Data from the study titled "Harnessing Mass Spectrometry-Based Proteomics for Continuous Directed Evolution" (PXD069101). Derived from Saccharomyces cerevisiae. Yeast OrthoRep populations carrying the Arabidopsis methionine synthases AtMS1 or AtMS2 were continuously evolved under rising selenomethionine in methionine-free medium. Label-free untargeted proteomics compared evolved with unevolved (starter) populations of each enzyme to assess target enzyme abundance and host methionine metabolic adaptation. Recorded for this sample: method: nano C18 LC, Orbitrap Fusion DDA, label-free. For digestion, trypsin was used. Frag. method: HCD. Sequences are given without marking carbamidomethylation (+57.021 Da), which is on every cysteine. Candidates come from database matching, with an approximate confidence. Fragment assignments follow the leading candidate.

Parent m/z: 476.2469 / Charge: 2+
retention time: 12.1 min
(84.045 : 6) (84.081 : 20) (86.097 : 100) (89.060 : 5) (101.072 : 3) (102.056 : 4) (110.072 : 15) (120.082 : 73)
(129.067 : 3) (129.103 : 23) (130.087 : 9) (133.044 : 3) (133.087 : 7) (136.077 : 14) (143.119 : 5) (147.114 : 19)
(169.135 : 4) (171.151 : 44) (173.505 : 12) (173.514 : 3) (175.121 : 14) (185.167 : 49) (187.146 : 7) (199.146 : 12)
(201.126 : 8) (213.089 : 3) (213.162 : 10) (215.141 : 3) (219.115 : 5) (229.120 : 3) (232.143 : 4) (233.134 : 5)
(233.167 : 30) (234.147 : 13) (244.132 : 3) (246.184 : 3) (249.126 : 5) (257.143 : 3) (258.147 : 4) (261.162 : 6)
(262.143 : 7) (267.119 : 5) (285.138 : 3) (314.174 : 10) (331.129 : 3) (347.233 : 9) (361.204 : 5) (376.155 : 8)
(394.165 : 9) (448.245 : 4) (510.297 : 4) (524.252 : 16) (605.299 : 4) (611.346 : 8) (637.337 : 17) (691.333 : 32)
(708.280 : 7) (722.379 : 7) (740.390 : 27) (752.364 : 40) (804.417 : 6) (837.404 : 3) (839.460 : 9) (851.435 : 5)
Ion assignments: 84.08 is imm K-17; 86.10 is imm L/I; 120.08 is imm F; 129.10 is y1-18; 130.09 is y1-17; 147.11 is y1; 233.17 is a2; 244.13 is y2-18; 261.16 is b2; 262.14 is y2; 331.13 is int GADS; 448.25 is y4; 691.33 is y7; 804.42 is y8
Possible peptides:
1. FLGADSVDK | 0.99
Formula: C42H66N10O15; Error: +8.8 ppm; Matched intensity: 41%; Backbone bonds with an ion: 5 of 8; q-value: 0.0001; Protein's organism: Saccharomyces cerevisiae
Likely co-fragmented peptide: LVETYISK (2+, m/z 476.78): 213.16 is b2; 234.15 is y2; 347.23 is y3; 510.30 is y4; 611.35 is y5; 740.39 is y6; 839.46 is y7